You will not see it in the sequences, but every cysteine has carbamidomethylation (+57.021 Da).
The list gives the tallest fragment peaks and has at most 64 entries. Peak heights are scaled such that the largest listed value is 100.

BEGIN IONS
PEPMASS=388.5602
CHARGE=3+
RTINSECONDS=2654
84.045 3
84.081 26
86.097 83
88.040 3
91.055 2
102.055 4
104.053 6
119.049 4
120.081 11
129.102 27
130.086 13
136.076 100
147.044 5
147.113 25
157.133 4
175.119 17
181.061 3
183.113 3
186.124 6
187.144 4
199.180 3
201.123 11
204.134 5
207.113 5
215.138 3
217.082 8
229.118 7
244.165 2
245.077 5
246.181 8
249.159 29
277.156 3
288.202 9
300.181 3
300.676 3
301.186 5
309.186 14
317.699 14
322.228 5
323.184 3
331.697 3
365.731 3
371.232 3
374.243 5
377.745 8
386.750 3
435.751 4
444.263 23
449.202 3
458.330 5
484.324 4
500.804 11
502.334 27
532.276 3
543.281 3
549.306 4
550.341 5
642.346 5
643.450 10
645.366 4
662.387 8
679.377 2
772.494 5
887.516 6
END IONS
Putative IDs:
- YIDEGKLVVK [99%]
Modified residues: none
Theoretical neutral mass: 1162.6598 Da
Error: -0.9 ppm
Bond coverage: 7 of 9
Measured neutral mass: 1162.659 Da
Order not shown by the fragments: G5-K6, L7-V8
Fragment ions:
immonium E-H2O: 84.045
immonium K-NH3: 84.081
immonium L/I: 86.097
immonium D: 88.040
immonium E: 102.055
y(1)-H2O: 129.102
y(1)-NH3: 130.086
immonium Y: 136.076
y(1): 147.113
int GK: 186.124
int ID-CO: 201.123
int DE-CO: 217.082
int ID: 229.118
int DE: 245.077
y(2): 246.181
a(2): 249.159
b(2): 277.156
y(6)++: 322.228
y(7)-H2O++: 377.745
y(7)++: 386.750
y(8)-NH3++: 435.751
y(8)++: 444.263
y(4): 458.330
y(9)++: 500.804
y(6): 643.450
y(7): 772.494
y(8): 887.516

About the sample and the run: Digestion protease: trypsin.